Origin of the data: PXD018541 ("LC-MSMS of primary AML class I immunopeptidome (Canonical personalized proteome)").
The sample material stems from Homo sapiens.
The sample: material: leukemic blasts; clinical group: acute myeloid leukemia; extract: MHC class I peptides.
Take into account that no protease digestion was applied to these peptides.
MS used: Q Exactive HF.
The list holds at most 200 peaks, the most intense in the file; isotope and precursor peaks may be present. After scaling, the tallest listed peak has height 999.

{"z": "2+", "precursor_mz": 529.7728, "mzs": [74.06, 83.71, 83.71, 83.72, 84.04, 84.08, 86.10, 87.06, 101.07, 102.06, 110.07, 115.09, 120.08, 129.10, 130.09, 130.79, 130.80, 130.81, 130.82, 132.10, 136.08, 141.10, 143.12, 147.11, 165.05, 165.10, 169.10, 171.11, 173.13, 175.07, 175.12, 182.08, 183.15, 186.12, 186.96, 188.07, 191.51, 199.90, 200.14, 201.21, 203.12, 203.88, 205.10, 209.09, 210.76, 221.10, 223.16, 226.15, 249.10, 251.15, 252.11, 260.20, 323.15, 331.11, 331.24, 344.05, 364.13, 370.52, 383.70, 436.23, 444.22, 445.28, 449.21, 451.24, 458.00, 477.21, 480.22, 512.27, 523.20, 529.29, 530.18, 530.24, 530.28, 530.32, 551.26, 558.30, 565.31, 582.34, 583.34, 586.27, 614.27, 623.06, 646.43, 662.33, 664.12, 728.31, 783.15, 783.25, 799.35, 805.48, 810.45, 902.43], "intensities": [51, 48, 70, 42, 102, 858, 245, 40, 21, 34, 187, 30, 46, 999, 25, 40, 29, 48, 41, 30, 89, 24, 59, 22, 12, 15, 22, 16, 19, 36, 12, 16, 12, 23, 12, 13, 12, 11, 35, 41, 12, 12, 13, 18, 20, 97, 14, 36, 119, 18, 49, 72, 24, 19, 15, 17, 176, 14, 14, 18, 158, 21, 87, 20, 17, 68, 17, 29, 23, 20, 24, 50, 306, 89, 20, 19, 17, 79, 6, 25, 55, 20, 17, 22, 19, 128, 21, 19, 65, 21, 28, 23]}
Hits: {"[Gln->pyro-Glu]-QHDIHNAKL": "very high, 99%"}
Modifications: cyclisation to pyroglutamate on the N-terminus; Molecular formula: C46H71N15O14; Precursor error: +0.5 ppm; Explained intensity: 45%; Protein match: Gamma-taxilin (TXLNG, Q9NUQ3); Taxon: Homo sapiens
Assignments:
a_1: 84.04
immonium K-NH3: 84.08
immonium L/I: 86.10
immonium N: 87.06
immonium Q: 101.07
immonium H: 110.07
y_1: 132.10
a_2: 221.10
b_2: 249.10
y_2: 260.20
int(HNA): 323.15
y_3: 331.24
b_3: 364.13
int(IHNA): 436.23
y_4: 445.28
a_4: 449.21
int(HNAK): 451.24
b_4: 477.21
int(DIHN): 480.22
y_5-NH3: 565.31
y_5: 582.34
y_5 iso1: 583.34
a_5: 586.27
b_5: 614.27
b_6: 728.31
b_7: 799.35
y_7: 810.45